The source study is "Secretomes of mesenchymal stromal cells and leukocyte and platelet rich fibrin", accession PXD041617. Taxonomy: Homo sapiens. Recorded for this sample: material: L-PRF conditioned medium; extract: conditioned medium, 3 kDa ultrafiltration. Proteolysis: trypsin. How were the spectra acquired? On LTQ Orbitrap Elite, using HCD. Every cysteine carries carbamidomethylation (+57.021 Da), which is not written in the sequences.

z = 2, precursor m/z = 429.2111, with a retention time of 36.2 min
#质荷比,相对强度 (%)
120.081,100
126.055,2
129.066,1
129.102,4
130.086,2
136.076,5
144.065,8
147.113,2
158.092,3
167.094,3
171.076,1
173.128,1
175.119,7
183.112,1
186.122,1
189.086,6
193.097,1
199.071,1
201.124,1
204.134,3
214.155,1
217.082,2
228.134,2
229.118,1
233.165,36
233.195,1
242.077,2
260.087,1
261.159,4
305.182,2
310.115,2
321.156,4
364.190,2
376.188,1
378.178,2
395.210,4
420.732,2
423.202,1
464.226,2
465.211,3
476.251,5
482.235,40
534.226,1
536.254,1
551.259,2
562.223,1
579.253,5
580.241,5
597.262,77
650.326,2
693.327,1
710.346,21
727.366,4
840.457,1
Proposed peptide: FLDSGYR
Estimated probability: 0.99
Mass error: -0.3 ppm
Cleavages seen: 4 of 6
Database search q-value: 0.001
From protein: Vinculin (VCL, P18206)
Location: 817-823
Termini: one end was not made by the enzyme
Fragment matches: y1 175.119, y4 482.235, y5 597.262, y6 710.346, b2 261.159, b3 376.188, y1-NH3 158.092, y2-NH3 321.156, y3-NH3 378.178, y4-H2O 464.226, y4-NH3 465.211, y5-H2O 579.253, y5-NH3 580.241, a2 233.165, int LD-CO 201.124, int LD 229.118, int DSG-H2O 242.077, int DSG 260.087, imm. F 120.081, imm. Y 136.076